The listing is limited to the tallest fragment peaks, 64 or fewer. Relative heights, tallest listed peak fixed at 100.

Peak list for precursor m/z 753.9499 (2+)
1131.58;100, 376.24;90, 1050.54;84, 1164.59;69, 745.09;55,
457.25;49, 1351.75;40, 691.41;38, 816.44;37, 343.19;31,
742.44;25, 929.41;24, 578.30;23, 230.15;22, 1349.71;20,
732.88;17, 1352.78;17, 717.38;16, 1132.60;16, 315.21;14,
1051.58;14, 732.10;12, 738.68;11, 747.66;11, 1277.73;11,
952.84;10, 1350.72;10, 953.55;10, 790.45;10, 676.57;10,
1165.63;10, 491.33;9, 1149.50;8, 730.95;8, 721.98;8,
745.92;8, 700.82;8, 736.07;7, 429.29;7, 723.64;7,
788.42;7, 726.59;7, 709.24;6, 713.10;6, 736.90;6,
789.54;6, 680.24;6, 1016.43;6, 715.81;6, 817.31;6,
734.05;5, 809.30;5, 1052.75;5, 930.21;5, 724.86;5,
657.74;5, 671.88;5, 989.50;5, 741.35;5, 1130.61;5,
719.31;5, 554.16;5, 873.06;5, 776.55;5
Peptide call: [+229.1629]-INPYVLSDK[+229.1629], very strong
Molecular formula: C64[13C]8H117N13[15N]2O19
Mass error: -0.4 ppm
Intensity explained: 66%
Cleavages seen: 8 of 8
From protein: Leucyl-cystinyl aminopeptidase (LNPEP, Q9UIQ6)
Protein's organism: Homo sapiens
Residues whose order the peaks leave open: none
Explained peaks: 315.21 [a1], 343.19 [b1], 376.24 [y1], 429.29 [a2], 457.25 [b2], 491.33 [y2], 554.16 [b3], 578.30 [y3], 691.41 [y4], 717.38 [b4], 745.09 [precursor-H2O 2+], 788.42 [a5], 790.45 [y5], 816.44 [b5], 817.31 [b5 isotope], 929.41 [b6], 953.55 [y6], 1016.43 [b7], 1050.54 [y7], 1051.58 [y7 isotope], 1131.58 [b8], 1132.60 [b8 isotope], 1164.59 [y8], 1165.63 [y8 isotope]

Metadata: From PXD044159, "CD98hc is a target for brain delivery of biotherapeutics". Sample origin: Homo sapiens. Brain capillaries lysed in DDM buffer, sonicated, reduced/alkylated, TCA-precipitated, LysC/trypsin digested, TMT 10-plex labelled, pooled, high-pH reversed-phase fractionated into 8 fractions; LC-MS2/MS3 on Orbitrap Fusion. Enzyme: trypsin. MS/MS on Orbitrap Fusion, fragmentation by CID. Fragments were measured at unit resolution, so match them within 0.5 m/z.